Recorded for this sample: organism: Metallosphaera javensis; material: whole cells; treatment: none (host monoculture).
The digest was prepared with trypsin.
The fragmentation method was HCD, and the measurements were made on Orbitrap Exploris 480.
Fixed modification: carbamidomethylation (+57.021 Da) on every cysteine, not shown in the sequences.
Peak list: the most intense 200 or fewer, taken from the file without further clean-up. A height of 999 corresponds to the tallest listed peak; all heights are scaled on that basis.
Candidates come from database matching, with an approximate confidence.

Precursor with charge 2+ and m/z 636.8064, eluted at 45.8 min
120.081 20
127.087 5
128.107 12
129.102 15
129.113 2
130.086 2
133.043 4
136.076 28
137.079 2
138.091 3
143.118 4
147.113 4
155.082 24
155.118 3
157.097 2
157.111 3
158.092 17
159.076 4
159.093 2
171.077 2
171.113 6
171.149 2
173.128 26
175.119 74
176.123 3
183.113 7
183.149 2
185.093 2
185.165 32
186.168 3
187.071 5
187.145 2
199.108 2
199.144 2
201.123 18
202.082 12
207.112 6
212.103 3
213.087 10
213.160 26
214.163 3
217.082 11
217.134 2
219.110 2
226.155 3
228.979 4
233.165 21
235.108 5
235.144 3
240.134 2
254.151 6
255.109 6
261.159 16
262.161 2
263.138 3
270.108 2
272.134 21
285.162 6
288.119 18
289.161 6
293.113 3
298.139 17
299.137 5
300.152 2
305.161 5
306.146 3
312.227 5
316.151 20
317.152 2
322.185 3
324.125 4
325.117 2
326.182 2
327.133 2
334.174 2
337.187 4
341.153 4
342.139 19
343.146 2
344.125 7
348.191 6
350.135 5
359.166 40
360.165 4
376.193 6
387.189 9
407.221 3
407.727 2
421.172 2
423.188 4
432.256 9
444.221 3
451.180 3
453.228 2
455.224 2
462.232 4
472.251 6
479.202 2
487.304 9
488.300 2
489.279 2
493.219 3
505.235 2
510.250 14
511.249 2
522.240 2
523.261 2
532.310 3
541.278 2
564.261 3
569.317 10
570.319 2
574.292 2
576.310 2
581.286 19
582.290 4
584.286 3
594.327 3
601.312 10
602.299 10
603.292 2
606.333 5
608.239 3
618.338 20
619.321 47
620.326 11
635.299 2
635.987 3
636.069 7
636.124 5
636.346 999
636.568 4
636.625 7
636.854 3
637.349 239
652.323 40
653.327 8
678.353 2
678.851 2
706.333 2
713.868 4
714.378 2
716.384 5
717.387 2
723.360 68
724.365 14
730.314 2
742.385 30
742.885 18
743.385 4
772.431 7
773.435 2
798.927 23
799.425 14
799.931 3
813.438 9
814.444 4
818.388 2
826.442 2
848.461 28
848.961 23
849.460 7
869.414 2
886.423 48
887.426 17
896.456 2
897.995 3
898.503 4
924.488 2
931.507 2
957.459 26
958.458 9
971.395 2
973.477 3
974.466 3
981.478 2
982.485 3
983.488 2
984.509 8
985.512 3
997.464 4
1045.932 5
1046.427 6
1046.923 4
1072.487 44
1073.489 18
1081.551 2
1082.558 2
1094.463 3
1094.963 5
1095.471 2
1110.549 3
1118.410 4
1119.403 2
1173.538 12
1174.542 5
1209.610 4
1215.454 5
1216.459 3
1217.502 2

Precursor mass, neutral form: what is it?
Mass (neutral) 1271.598 Da, computed as (m/z − 1.00728) × 2.

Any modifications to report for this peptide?
Negative.

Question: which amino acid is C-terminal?
It is arginine (R).

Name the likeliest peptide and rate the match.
{"VTDAYAAAGMFR": "confident"}

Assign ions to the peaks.
175.119 = y1, 322.185 = y2, 453.228 = y3, 510.250 = y4, 581.286 = y5, 652.323 = y6, 723.360 = y7, 886.423 = y8, 957.459 = y9, 1072.487 = y10, 1173.538 = y11, 201.123 = b2, 316.151 = b3, 387.189 = b4, 158.092 = y1-NH3, 305.161 = y2-NH3, 493.219 = y4-NH3, 564.261 = y5-NH3, 706.333 = y7-NH3, 183.113 = b2-H2O, 298.139 = b3-H2O, 173.128 = a2, 159.076 = internal DA-CO, 187.071 = internal DA, 207.112 = internal AY-CO, 217.082 = internal TD, 235.108 = internal AY, 270.108 = internal TDA-H2O, 288.119 = internal TDA, 306.146 = internal AYA, 350.135 = internal DAY, 421.172 = internal DAYA, 451.180 = internal TDAY, 120.081 = imm F, 129.113 = imm R, 136.076 = imm Y, 137.079 = imm Y isotope, 176.123 = y1 isotope, 317.152 = b3 isotope, 511.249 = y4 isotope, 582.290 = y5 isotope, 653.327 = y6 isotope, 724.365 = y7 isotope, 887.426 = y8 isotope, 958.458 = y9 isotope, 1073.489 = y10 isotope, 1174.542 = y11 isotope

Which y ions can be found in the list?
y1, y2, y3, y4, y5, y6, y7, y8, y9, y10 and y11.

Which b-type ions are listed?
b2, b3 and b4.

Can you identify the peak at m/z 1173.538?
The peak at m/z 1173.538 is assigned to y11, which represents the last 11 residues (TDAYAAAGMFR), charge 1+.

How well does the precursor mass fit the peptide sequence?
theoretical_mz=636.8057; error=+1.1 ppm.